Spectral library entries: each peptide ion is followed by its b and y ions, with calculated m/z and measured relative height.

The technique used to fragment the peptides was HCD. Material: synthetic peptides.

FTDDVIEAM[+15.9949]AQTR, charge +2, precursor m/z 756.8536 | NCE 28
m/z 175.119 intensiteit 8 [y1]
m/z 249.123 intensiteit 39 [b2]
m/z 276.167 intensiteit 13 [y2]
m/z 364.150 intensiteit 13 [b3]
m/z 404.225 intensiteit 11 [y3]
m/z 468.234 intensiteit 4 [y8^2]
m/z 475.262 intensiteit 23 [y4]
m/z 479.177 intensiteit 70 [b4]
m/z 517.769 intensiteit 1 [y9^2]
m/z 578.246 intensiteit 38 [b5]
m/z 622.298 intensiteit 22 [y5]
m/z 632.796 intensiteit 1 [y11^2]
m/z 683.319 intensiteit 1 [y12^2]
m/z 691.330 intensiteit 7 [b6]
m/z 693.335 intensiteit 52 [y6]
m/z 820.372 intensiteit 3 [b7]
m/z 822.377 intensiteit 96 [y7]
m/z 891.409 intensiteit 1 [b8]
m/z 935.461 intensiteit 100 [y8]
m/z 1034.530 intensiteit 13 [y9]
m/z 1038.445 intensiteit 1 [b9]
m/z 1109.482 intensiteit 1 [b10]
m/z 1149.557 intensiteit 10 [y10]
m/z 1264.584 intensiteit 21 [y11]
m/z 1365.631 intensiteit 3 [y12]

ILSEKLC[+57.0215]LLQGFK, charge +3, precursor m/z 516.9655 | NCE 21
m/z 147.113 intensiteit 1 [y1]
m/z 227.175 intensiteit 14 [b2]
m/z 314.207 intensiteit 1 [b3]
m/z 351.203 intensiteit 1 [y3]
m/z 479.261 intensiteit 2 [y4]
m/z 553.823 intensiteit 2 [y9^2]
m/z 592.345 intensiteit 1 [y5]
m/z 618.344 intensiteit 2 [y10^2]
m/z 661.860 intensiteit 100 [y11^2]
m/z 705.429 intensiteit 1 [y6]
m/z 718.403 intensiteit 25 [y12^2]
m/z 844.460 intensiteit 1 [b7]
m/z 865.460 intensiteit 1 [y7]
m/z 978.544 intensiteit 1 [y8]

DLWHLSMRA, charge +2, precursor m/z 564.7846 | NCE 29
m/z 229.118 intensiteit 36 [b2]
m/z 246.156 intensiteit 5 [y2]
m/z 289.160 intensiteit 4 [y5^2]
m/z 357.689 intensiteit 99 [y6^2]
m/z 377.197 intensiteit 4 [y3]
m/z 415.198 intensiteit 12 [b3]
m/z 442.210 intensiteit 22 [b7^2]
m/z 450.729 intensiteit 100 [y7^2]
m/z 464.229 intensiteit 58 [y4]
m/z 507.271 intensiteit 19 [y8^2]
m/z 520.261 intensiteit 9 [b8^2]
m/z 552.257 intensiteit 30 [b4]
m/z 577.313 intensiteit 96 [y5]
m/z 665.341 intensiteit 13 [b5]
m/z 714.372 intensiteit 99 [y6]
m/z 752.373 intensiteit 4 [b6]
m/z 900.451 intensiteit 26 [y7]